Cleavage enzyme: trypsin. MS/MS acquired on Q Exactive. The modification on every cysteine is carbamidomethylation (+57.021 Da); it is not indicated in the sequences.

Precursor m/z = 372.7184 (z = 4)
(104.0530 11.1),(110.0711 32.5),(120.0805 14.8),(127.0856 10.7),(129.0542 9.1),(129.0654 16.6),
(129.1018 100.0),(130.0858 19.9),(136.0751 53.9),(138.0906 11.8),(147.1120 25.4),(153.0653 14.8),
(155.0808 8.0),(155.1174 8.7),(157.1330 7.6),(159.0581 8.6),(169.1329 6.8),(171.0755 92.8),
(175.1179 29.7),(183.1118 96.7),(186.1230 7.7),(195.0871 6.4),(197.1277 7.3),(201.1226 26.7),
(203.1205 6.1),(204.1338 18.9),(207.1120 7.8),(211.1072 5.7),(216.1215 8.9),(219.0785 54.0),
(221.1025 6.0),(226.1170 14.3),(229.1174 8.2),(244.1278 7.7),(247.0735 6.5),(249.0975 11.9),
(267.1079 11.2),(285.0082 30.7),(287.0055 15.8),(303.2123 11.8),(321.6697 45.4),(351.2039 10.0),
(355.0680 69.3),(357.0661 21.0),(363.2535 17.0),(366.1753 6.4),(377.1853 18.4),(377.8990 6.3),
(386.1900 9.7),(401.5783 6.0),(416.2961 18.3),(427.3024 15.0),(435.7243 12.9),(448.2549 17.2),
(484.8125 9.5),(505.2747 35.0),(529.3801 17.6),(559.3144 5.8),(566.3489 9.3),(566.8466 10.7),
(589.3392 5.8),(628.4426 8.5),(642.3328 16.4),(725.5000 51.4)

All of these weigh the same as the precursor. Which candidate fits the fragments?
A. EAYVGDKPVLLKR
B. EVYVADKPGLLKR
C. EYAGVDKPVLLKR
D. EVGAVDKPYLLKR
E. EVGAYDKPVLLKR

E (EVGAYDKPVLLKR).

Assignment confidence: high
Ions assigned:
136.0751 → Imm-Y
725.5000 → y6
175.1179 → y1
201.1226 → a2
416.2961 → y3
529.3801 → y4
363.2535 → y6^2
427.3024 → y7^2
303.2123 → y2
566.8466 → y9^2+i
484.8125 → y8^2
566.3489 → y9^2
628.4426 → y5
229.1174 → b2
377.8990 → y9^3
401.5783 → y10^3
211.1072 → b2-18
Looks chimeric with: DMVEHGPFGK/3 at m/z 372.84, with y1 147.1120, y2 204.1338, b2 247.0735, y3 351.2039, y4 448.2549, y5 505.2747, y6 642.3328